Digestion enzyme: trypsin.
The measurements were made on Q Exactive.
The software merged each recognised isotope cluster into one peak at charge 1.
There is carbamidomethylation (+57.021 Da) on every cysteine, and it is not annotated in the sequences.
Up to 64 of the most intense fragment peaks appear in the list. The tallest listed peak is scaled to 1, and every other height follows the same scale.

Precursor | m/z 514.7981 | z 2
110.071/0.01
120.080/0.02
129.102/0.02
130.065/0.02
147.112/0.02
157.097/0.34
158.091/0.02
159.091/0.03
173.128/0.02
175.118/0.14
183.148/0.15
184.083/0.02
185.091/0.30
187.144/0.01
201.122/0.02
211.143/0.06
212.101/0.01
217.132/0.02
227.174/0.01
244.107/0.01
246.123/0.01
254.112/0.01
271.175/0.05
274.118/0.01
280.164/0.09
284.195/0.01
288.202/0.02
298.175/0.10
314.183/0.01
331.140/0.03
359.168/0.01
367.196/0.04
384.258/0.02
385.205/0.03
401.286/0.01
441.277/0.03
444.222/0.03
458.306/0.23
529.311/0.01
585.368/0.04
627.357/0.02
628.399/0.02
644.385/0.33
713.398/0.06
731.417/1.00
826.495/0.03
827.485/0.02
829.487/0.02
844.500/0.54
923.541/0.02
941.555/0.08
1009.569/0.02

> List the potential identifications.
SPLSWGLLR [0.99]

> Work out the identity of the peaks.
175.118 y1, 288.202 y2, 401.286 y3, 458.306 y4, 644.385 y5, 731.417 y6, 844.500 y7, 941.555 y8, 185.091 b2, 298.175 b3, 385.205 b4, 158.091 y1-17, 271.175 y2-17, 384.258 y3-17, 441.277 y4-17, 627.357 y5-17, 314.183 y5-17^2, 826.495 y7-18, 923.541 y8-18, 280.164 b3-18, 367.196 b4-18, 157.097 a2, 173.128 internal-LS-28, 183.148 internal-PL-28, 201.122 internal-LS, 211.143 internal-PL, 227.174 internal-LL, 244.107 internal-WG, 246.123 internal-SW-28, 274.118 internal-SW, 284.195 internal-GLL, 331.140 internal-SWG, 444.222 internal-LSWG, 159.091 immonium W

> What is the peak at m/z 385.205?
What appears at m/z 385.205 is b4, namely the first 4 residues (SPLS), charge 1+.